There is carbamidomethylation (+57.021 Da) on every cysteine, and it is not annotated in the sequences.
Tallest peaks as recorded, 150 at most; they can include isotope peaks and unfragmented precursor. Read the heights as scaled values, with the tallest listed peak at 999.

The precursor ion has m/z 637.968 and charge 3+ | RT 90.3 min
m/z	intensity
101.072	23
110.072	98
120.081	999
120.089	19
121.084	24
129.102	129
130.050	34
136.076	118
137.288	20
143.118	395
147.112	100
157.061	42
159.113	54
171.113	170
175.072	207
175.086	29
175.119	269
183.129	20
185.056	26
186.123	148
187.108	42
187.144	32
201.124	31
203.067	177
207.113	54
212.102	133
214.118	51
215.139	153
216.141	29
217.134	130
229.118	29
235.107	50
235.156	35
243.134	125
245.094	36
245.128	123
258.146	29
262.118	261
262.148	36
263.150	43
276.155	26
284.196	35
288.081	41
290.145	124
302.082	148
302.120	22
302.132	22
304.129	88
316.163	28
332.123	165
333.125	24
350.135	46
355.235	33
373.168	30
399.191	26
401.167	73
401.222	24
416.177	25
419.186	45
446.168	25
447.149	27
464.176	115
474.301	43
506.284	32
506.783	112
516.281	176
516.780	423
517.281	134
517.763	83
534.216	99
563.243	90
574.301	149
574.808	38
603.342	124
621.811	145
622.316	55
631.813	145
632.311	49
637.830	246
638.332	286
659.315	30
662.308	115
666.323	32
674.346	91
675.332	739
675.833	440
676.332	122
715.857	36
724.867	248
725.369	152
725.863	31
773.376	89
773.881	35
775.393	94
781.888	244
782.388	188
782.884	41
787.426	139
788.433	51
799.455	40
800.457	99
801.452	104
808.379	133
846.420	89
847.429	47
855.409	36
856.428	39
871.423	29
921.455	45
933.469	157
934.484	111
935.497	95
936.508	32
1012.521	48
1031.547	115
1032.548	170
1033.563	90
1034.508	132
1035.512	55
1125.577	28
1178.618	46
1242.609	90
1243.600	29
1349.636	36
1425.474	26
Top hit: DSFNVSDLTSALKDEDR 0.99
Mods: none
Explained intensity: 54%
Cleavages seen: 15 of 16
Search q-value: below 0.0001
Measured neutral mass: 1910.882 Da
Stretches of unproven order: D1-S2
Fragment ions:
ion	m/z
immonium F	120.081
y12++	675.332
y12++ iso1	675.833
y1	175.119
FN internal	262.118
y13++	724.867
y14++	781.888
a2	175.072
y14++ iso1	782.388
b2	203.067
b3-H2O	332.123
y8	933.469
LT internal	215.139
y13++ iso1	725.369
y10++	574.301
NV-CO internal	186.123
y11++	631.813
y9	1034.508
y2	290.145
y12++ iso2	676.332
b4	464.176
y5	662.308
y4	534.216
y6	775.393
b5	563.243
y14-NH3++	773.376
y7	846.420
y9++	517.763
y9 iso1	1035.512
VS-CO internal	159.113
SF-CO internal	207.113
NV internal	214.118
SF internal	235.107
y11++ iso1	632.311
y7 iso1	847.429
b3	350.135
y3	419.186
VS internal	187.108
y14++ iso2	782.884
y10++ iso1	574.808
y13-H2O++	715.857
y12	1349.636
y15++	855.409
y14-NH3++ iso1	773.881
y12-H2O++	666.323
LT-CO internal	187.144
DL-CO internal	201.124
KDE internal	373.168
DL internal	229.118
LT internal iso1	216.141
b4-NH3	447.149
b2-H2O	185.056
NVSD internal	416.177
b4-H2O	446.168
b3-H2O iso1	333.125
immonium F iso1	121.084
VSD internal	302.132

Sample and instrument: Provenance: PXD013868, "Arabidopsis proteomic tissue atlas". The biological source of the sample is Arabidopsis thaliana. The peptides result from digestion with trypsin. The fragmentation method was HCD, and the measurements were made on Q Exactive HF.